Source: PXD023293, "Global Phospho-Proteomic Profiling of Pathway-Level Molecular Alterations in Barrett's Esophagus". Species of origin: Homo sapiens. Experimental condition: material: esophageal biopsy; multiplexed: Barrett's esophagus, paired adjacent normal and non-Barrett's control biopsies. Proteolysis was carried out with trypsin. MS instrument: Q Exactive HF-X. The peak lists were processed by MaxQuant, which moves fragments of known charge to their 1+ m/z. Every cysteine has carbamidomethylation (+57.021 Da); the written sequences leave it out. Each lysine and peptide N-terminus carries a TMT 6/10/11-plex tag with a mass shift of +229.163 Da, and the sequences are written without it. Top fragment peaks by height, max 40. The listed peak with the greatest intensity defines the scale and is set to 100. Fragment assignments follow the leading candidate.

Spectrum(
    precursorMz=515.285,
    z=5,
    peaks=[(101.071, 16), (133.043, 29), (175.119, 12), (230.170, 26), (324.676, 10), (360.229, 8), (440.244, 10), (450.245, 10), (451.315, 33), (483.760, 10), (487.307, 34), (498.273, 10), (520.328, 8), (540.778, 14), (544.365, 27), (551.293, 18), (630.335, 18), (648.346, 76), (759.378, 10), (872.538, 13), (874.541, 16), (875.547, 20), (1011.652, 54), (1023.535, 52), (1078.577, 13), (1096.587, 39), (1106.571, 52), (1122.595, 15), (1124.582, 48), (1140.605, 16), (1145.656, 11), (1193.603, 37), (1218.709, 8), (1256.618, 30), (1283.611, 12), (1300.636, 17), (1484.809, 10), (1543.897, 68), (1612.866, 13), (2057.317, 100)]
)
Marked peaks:
101.071 → Imm-Q
230.170 → intact tag
520.328 → y3
1106.571 → y16-H2O++
1218.709 → b7
1484.809 → b9
1612.866 → b10
ID: IKSESTNHEQQSPQSGK (fairly confident, 90%)
Modified residues: only the fixed ones
Share of listed intensity explained: 13%
Bonds covered: 4 of 16
Source protein: Ubiquitin carboxyl-terminal hydrolase 8 (USP8, P40818)
Residues: 423-439